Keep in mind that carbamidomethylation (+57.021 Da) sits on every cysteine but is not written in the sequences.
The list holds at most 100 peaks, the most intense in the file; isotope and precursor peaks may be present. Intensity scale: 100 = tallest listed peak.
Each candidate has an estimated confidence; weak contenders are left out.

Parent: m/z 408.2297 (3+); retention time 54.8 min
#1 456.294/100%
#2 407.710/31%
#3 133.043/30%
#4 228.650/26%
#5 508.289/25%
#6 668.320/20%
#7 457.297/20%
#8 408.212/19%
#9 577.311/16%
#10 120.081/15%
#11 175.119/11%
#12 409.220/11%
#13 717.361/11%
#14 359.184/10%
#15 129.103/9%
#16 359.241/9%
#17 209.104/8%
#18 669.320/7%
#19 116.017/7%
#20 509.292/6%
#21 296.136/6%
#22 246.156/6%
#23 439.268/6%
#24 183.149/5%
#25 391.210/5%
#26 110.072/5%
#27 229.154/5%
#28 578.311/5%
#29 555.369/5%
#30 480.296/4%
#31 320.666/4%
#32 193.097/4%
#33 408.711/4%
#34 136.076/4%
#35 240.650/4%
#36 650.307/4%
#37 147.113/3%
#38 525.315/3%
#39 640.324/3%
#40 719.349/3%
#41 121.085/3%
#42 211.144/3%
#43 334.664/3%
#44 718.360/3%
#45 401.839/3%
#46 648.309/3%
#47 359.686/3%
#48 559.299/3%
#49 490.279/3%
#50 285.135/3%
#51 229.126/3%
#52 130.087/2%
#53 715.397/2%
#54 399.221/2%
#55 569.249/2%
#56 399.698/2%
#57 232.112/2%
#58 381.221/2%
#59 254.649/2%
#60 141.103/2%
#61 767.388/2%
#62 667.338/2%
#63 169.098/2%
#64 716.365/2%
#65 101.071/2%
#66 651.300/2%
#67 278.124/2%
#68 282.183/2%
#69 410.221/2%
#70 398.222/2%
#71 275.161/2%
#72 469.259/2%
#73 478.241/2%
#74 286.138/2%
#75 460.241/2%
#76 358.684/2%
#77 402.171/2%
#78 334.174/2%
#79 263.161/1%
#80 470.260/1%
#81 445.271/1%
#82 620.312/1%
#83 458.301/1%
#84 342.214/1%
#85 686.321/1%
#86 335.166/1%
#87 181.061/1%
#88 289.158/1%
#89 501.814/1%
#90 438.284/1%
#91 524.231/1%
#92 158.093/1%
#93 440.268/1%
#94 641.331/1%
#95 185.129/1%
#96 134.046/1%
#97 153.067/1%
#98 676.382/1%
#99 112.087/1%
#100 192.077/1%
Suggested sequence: AHSLVCVPLAR, probability 0.99
Formula: C53H91N17O14S
Explained intensity: 59%
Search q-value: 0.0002
Measured neutral mass: 1221.667 Da
Assignments: 456.294: y4 | 133.043: imm C(cam) | 228.650: y4²⁺ | 508.289: b5 | 668.320: b6 | 457.297: y4 isotope | 175.119: y1 | 359.241: y3 | 209.104: b2 | 669.320: b6 isotope | 509.292: b5 isotope | 296.136: b3 | 246.156: y2 | 439.268: y4-NH3 | 183.149: int(PL-CO) | 391.210: b4-H2O | 110.072: imm H | 229.154: y4²⁺ isotope | 480.296: a5 | 650.307: b6-H2O | 640.324: a6 | 211.144: int(PL) | 334.664: b6²⁺ | 490.279: b5-H2O | 715.397: y6 | 399.221: y7-NH3²⁺ | 254.649: b5²⁺ | 767.388: b7 | 278.124: b3-H2O | 282.183: int(PLA) | 458.301: y4 2nd isotope | 342.214: y3-NH3 | 335.166: b6²⁺ isotope | 438.284: y4-H2O | 158.093: y1-NH3 | 440.268: y4-NH3 isotope | 641.331: a6 isotope | 185.129: int(LA) | 134.046: imm C(cam) isotope | 112.087: imm R-NH3

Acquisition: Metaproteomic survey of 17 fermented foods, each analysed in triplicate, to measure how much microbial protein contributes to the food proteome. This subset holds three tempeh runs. Sample details: material: tempeh; extract: SDS lysate, S-Trap tryptic peptides. Proteolysis was carried out with trypsin. Mass spectrometer Orbitrap Exploris 480, fragmentation HCD.